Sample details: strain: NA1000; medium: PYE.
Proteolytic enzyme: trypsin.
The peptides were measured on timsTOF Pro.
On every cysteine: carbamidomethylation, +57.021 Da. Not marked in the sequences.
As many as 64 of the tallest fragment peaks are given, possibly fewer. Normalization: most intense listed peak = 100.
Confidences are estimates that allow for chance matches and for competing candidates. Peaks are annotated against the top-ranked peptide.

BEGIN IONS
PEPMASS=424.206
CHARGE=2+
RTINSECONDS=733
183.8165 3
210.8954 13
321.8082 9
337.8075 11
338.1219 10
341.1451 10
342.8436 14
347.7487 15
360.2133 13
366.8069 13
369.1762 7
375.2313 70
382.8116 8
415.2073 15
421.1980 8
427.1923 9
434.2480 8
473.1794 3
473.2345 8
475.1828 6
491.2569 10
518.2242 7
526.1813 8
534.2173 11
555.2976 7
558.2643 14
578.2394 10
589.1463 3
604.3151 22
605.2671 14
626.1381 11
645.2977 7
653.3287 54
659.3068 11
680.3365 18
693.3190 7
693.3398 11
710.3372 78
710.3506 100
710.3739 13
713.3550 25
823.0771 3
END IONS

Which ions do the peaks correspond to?
375.23 [y3+ +LSR]; 653.33 [y5+ +YD]; 710.35 [y6+ +G]; 473.18 [b4+]; 473.23 [y4-NH3+]; 693.32 [y6-NH3+]; 415.21 [precursor-H2O++]

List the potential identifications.
HGYDLSR (confidence 85%)

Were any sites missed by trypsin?
None.

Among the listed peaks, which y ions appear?
y3, y5 and y6.

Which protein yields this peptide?
PadR-family transcriptional regulator (CCNA_03287, A0A0H3CCX3), residues 27 to 33.